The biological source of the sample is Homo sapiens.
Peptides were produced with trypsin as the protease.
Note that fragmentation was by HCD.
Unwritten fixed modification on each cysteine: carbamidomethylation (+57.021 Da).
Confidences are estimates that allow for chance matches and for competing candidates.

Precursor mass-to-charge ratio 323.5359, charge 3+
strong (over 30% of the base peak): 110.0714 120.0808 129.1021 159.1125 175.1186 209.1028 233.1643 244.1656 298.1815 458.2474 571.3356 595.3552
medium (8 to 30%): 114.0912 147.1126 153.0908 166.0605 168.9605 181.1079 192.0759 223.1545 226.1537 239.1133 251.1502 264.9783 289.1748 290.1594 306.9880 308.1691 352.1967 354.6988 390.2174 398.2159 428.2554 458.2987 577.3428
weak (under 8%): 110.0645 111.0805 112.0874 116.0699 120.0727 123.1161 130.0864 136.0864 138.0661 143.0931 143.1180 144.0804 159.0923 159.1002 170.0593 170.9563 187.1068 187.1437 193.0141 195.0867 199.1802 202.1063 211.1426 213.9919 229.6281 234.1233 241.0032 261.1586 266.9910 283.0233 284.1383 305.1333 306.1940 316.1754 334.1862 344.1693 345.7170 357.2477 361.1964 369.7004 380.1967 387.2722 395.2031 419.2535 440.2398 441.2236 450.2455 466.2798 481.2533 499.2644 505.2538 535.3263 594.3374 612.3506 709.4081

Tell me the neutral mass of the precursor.
With 1.00728 as the proton mass, (m/z − 1.00728) × 3 = 967.586 Da.

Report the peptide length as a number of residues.
Length: 8 residues.

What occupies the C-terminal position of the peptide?
Lysine, K.

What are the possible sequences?
IFLHTLPK
Probability correct: 99%
Lower-ranked matches: none

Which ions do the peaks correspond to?
147.1126 is y1, 244.1656 is y2, 357.2477 is y3, 458.2987 is y4, 595.3552 is y5, 298.1815 is y5++, 428.2554 is y7++, 261.1586 is b2, 612.3506 is b5, 129.1021 is y1-H2O, 130.0864 is y1-NH3, 226.1537 is y2-H2O, 577.3428 is y5-H2O, 289.1748 is y5-H2O++, 345.7170 is y6-H2O++, 419.2535 is y7-H2O++, 594.3374 is b5-H2O, 233.1643 is a2, 334.1862 is int LHT-H2O, 352.1967 is int LHT, 398.2159 is int FLH, 499.2644 is int FLHT, 110.0714 is immonium H, 120.0808 is immonium F

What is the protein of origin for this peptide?
Neuronal acetylcholine receptor subunit alpha-5 (CHRNA5, P30532), residues 355 to 362.

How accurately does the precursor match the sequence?
The mass error is +0.4 ppm, as the calculated m/z is 323.5358.

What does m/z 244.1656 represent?
The peak at m/z 244.1656 is y2: the last 2 residues (PK), charge 1+.

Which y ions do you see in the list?
y1, y2, y3, y4, y5 and y7.